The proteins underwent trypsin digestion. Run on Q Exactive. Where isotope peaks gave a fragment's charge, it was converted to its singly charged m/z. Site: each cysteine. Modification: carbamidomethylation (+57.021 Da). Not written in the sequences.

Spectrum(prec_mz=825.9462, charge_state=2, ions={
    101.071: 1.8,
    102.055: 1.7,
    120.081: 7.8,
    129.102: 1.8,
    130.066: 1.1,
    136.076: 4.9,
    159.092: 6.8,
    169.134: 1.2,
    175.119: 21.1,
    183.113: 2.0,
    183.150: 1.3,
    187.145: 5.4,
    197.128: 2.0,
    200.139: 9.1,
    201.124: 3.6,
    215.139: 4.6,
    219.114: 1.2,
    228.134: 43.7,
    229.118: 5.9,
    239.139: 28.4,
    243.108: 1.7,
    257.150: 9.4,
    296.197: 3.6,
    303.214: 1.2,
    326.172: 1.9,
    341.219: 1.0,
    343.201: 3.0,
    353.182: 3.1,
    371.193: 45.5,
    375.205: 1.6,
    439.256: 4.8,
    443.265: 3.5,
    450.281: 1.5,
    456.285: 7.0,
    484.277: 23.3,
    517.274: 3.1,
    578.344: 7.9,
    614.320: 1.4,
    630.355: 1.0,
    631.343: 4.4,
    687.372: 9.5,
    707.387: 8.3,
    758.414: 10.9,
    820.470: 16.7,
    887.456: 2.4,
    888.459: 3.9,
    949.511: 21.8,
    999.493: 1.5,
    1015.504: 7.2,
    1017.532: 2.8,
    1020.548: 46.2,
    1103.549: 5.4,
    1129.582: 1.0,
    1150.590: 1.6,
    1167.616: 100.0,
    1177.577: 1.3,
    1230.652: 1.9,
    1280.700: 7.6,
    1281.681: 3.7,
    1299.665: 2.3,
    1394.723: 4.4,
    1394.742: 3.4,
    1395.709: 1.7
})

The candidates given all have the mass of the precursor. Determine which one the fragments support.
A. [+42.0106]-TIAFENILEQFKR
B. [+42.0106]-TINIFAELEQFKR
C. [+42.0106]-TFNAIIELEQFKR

Candidate B. Ion types: b and y; matched: 8 for A, 15 for B and 7 for C.

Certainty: 0.99
What each peak is: y1 175.119; y2 303.214; y3 450.281; y4 578.344; y5 707.387; y6 820.470; y7 949.511; y8 1020.548; y9 1167.616; y10 1280.700; y11 1394.742; b2 257.150; b3 371.193; b4 484.277; b5 631.343; y9-NH3 1150.590; b2-H2O 239.139; b3-H2O 353.182; b5-NH3 614.320; a3 343.201; a4 456.285; int. IN-CO 200.139; int. FA 219.114; int. IN 228.134; int. INI 341.219; int. NIF 375.205; Imm-Q 101.071; Imm-E 102.055; Imm-F 120.081